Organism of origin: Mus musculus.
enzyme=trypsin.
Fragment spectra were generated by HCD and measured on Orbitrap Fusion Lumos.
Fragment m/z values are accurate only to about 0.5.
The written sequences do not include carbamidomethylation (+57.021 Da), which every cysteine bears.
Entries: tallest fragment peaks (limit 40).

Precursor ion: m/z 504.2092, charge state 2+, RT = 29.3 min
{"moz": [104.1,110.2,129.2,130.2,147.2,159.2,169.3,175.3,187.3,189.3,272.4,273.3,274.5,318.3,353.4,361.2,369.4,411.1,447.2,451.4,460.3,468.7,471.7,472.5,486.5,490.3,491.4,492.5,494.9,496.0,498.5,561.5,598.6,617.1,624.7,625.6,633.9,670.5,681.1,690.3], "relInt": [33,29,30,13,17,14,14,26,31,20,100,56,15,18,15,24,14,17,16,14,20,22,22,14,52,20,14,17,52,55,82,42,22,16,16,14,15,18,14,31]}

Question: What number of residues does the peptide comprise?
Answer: Number of residues: 9.

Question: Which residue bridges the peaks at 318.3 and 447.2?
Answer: Taking the difference yields 128.9, in agreement with glutamate (E), residue mass 129.0.

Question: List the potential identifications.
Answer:
1. MGEEAEGER (99%)

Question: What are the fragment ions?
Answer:
m/z 175.3: y1
m/z 361.2: y3
m/z 490.3: y4
m/z 561.5: y5
m/z 690.3: y6
m/z 189.3: b2
m/z 318.3: b3
m/z 447.2: b4
m/z 494.9: precursor-H2O^2

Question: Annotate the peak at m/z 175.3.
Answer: The peak at m/z 175.3 is y1: the last residue (R), charge 1+.

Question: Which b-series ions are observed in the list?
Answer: b2, b3 and b4.